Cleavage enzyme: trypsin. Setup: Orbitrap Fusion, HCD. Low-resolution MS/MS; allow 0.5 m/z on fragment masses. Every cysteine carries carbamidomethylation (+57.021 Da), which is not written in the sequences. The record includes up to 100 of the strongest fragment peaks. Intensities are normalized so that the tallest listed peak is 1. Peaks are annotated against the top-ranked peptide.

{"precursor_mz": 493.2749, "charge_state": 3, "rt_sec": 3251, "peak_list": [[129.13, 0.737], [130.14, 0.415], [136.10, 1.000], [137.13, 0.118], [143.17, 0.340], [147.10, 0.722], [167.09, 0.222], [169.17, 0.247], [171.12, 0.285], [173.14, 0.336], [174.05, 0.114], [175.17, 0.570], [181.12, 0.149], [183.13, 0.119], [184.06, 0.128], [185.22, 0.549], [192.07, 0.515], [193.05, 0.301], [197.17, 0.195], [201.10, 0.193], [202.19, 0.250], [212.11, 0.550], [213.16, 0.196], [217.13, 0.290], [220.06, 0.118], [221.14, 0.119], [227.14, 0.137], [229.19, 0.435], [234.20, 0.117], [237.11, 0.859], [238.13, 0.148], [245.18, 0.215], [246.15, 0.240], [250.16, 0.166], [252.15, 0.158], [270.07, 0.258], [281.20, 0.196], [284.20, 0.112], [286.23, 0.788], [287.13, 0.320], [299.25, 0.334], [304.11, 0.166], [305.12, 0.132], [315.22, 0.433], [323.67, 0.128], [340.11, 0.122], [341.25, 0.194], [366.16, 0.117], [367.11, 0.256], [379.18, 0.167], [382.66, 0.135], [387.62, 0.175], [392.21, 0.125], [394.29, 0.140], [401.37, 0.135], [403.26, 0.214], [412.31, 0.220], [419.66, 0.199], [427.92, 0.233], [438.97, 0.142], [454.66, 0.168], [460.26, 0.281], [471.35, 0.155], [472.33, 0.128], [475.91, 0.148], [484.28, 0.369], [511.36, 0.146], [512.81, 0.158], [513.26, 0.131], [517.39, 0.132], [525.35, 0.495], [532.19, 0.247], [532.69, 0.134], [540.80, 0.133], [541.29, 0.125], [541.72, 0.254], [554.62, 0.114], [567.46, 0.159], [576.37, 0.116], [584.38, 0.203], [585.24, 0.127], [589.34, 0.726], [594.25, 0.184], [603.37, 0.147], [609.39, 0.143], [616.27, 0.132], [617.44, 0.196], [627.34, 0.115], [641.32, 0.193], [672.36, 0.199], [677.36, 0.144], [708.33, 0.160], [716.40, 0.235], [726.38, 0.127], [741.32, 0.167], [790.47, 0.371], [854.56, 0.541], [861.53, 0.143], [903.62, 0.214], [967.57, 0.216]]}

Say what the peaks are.
y1+ 147.10 | y2+ 246.15 | y3++ 173.14 | y5+ 589.34 | y6+ 726.38 | y8+ 854.56 | y9+ 967.57 | y9++ 484.28 | y10++ 540.80 | y11++ 584.38 | y12++ 641.32 | b2+ 197.17 | b5+ 511.36 | b7++ 341.25 | b11++ 567.46 | y1-H2O+ 129.13 | a2+ 169.17

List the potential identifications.
VPNSLIGAHPM[Oxidation]VVK [secure]

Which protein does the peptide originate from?
SEC63 domain-containing protein (AB1Y20_009660, A0AB34K2R6), residues 290 to 303.

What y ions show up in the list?
y1, y2, y3, y5, y6, y8, y9, y10, y11 and y12.